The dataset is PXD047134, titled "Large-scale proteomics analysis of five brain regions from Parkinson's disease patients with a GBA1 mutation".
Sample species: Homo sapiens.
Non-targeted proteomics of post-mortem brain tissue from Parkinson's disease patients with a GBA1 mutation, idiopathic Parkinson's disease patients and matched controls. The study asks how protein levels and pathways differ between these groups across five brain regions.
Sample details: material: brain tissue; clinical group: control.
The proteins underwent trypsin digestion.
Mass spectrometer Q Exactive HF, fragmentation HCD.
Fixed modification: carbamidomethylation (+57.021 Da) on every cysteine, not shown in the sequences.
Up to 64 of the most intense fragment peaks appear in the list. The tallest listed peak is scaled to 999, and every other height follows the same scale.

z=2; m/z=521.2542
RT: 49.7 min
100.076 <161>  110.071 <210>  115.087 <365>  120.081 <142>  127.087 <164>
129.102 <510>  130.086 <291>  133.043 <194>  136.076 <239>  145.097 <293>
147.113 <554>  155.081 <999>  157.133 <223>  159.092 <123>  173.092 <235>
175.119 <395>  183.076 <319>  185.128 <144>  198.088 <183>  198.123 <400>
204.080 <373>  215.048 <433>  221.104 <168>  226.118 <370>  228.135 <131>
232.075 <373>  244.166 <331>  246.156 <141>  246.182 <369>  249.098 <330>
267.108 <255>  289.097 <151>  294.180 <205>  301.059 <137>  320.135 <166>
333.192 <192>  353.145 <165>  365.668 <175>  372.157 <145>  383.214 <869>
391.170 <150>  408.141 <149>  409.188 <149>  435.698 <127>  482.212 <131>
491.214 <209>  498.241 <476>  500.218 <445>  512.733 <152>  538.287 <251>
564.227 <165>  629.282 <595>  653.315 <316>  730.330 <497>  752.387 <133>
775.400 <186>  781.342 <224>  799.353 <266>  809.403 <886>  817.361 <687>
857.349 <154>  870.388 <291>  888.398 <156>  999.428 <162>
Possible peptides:
- EHAIEEWK | 99%
Monoisotopic mass: 1040.4927 Da; Precursor mass error: +1.1 ppm; Intensity explained: 17%; Backbone bonds with an ion: 4 of 7; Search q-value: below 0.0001; Observed mass: 1040.494 Da; Order taken from the database: E1-H2, A3-I4
Annotated peaks: y(1) 147.113, y(2) 333.192, y(6) 775.400, b(2) 267.108, b(4)²⁺ 226.118, y(1)-H2O 129.102, y(1)-NH3 130.086, b(2)-H2O 249.098, b(3)-H2O 320.135, imm(H) 110.071, imm(W) 159.092
Probable co-eluting peptide: ACGVDYEVK, charge 2, m/z 520.74; its peaks: b(2) 232.075, y(2) 246.182, b(3) 289.097, y(4) 538.287, y(5) 653.315, y(6) 752.387, y(7) 809.403